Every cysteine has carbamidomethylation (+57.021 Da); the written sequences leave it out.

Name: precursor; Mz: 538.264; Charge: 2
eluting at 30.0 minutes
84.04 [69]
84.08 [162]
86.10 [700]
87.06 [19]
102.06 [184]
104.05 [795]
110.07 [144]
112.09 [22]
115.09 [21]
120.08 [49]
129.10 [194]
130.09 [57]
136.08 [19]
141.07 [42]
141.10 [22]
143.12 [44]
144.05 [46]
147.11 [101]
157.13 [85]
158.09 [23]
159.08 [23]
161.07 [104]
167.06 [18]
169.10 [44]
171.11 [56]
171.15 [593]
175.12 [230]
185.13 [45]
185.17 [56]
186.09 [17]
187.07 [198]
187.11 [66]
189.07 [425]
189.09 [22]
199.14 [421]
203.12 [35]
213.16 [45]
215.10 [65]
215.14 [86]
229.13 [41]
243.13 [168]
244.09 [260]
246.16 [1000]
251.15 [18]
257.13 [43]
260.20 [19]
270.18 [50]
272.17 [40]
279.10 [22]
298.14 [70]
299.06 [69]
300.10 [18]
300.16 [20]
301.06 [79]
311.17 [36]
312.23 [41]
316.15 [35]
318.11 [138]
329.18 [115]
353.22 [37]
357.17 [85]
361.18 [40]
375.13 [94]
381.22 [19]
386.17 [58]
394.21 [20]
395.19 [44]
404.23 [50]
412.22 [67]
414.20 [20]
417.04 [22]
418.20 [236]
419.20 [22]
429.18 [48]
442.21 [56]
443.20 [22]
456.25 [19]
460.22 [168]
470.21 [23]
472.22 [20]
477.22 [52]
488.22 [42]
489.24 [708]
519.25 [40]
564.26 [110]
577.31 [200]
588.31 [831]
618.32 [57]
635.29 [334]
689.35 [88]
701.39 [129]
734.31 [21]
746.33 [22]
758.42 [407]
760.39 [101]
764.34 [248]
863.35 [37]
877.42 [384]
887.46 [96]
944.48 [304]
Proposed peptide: MGEGLVAGDAR
Certainty: 0.99
Calculated mass: 1074.5128 Da
Matched intensity: 59%
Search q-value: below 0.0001
Precursor neutral mass: 1074.513 Da
Order taken from the database: none
Explained peaks:
ion	m/z
y2	246.16
y6	588.31
Imm-M	104.05
y5	489.24
Imm-L/I	86.10
b2	189.07
y8	758.42
y10	944.48
int. GEG	244.09
y4	418.20
y1	175.12
int. GE	187.07
Imm-E	102.06
a5	460.22
b3	318.11
y7	701.39
a2	161.07
y9	887.46
b4	375.13
int. GEGL	357.17
Imm-E-H2O	84.04
int. GL	171.11
int. LV-CO	185.17
int. GLV	270.18
int. LV	213.16
int. GL-CO	143.12
b5	488.22
y2-NH3	229.13
y3	361.18
b5-H2O	470.21
int. GE-CO	159.08
y1-NH3	158.09
Imm-R-NH3	112.09
int. EGL	300.16
y5-NH3	472.22
b3-H2O	300.10

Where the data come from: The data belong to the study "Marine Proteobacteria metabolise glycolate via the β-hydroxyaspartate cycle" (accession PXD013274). The sample was sourced from Paracoccus denitrificans PD1222. Recorded for this sample: strain: PD1222; material: cells; time: mid-exponential phase; extract: SDS lysate, tryptic peptides (SP3). Enzyme: trypsin. MS used: Q Exactive.